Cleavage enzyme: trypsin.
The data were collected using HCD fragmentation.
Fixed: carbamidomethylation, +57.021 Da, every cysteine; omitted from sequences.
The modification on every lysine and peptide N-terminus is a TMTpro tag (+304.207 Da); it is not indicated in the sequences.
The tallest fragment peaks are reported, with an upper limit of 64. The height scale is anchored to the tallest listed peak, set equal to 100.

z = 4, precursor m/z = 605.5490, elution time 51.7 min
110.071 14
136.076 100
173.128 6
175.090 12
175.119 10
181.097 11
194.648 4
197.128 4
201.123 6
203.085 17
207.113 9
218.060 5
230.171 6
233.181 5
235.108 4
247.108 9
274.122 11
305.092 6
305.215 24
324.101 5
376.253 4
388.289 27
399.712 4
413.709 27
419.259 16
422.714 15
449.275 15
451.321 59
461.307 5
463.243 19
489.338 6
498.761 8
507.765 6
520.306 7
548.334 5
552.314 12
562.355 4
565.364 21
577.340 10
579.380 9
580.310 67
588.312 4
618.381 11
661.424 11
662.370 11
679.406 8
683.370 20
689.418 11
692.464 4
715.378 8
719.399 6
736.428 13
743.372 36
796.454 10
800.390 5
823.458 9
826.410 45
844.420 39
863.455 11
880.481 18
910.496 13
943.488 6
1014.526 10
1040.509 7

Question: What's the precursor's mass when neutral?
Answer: Mass (neutral) 2418.167 Da, computed as (m/z − 1.00728) × 4.

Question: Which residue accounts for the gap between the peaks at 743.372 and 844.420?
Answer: The gap equals 101.048 and corresponds to threonine (T), which has a residue mass of 101.048.

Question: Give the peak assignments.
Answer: 451.321: y1 +K, 565.364: y2 +N, 679.406: y3 +N, 736.428: y4 +G, 823.458: y5 +S, 880.481: y6 +G, 1040.509: y7 +C, 580.310: b3 +SGM, 743.372: b4 +Y, 844.420: b5 +T, 943.488: b6 +V, 1014.526: b7 +A, 548.334: y2-NH3, 719.399: y4-NH3, 863.455: y6-NH3, 826.410: b5-H2O, 552.314: a3, 715.378: a4, 173.128: internal TV-CO, 175.090: internal AM-CO, 201.123: internal TV, 203.085: internal AM, 207.113: internal AY-CO, 218.060: internal CG, 235.108: internal AY, 274.122: internal AMA, 305.092: internal CGS, 324.101: internal YC, 136.076: immonium Y, 305.215: intact tag

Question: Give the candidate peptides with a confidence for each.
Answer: {"SGMYTVAMAYCGSGNNK": 0.99}

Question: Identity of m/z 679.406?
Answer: m/z 679.406 corresponds to y3, i.e. the last 3 residues (NNK), charge 1+.